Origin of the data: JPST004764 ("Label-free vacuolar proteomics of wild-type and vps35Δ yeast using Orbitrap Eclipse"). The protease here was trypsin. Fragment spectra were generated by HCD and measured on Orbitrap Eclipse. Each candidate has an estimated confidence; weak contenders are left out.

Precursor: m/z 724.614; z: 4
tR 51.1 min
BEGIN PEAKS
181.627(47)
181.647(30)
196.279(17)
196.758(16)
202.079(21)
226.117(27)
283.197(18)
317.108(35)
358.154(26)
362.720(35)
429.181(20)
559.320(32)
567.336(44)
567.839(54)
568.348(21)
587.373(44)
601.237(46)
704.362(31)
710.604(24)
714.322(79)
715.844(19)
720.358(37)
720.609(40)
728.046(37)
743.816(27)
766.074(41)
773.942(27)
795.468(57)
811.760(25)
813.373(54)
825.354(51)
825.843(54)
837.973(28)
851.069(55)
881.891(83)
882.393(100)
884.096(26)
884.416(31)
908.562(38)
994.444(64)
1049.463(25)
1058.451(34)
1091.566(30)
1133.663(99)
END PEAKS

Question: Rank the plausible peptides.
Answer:
1. SNDFHIAGESYAGHYIPQIAHEIVVK (99%)

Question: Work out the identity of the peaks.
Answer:
  587.37 y5
  362.72 y6²⁺
  795.47 y7
  908.56 y8
  1133.66 y10
  567.34 y10²⁺
  773.94 y13²⁺
  837.97 y15²⁺
  704.36 y19³⁺
  1091.57 y20²⁺
  728.05 y20³⁺
  202.08 b2
  317.11 b3
  601.24 b5
  714.32 b6
  1058.45 b10
  743.82 b14²⁺
  825.35 b15²⁺
  881.89 b16²⁺
  994.44 b18²⁺
  813.37 b22³⁺
  851.07 b23³⁺
  884.10 b24³⁺
  720.36 precursor-NH3⁴⁺
  226.12 internal-PQ
  567.84 y10²⁺+i
  720.61 precursor-NH3⁴⁺+i
  882.39 b16²⁺+i

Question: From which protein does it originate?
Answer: Vacuolar serine-type carboxypeptidase ATG42 (ATG42, P38109), residues 210 to 235.

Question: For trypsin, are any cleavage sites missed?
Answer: None were missed.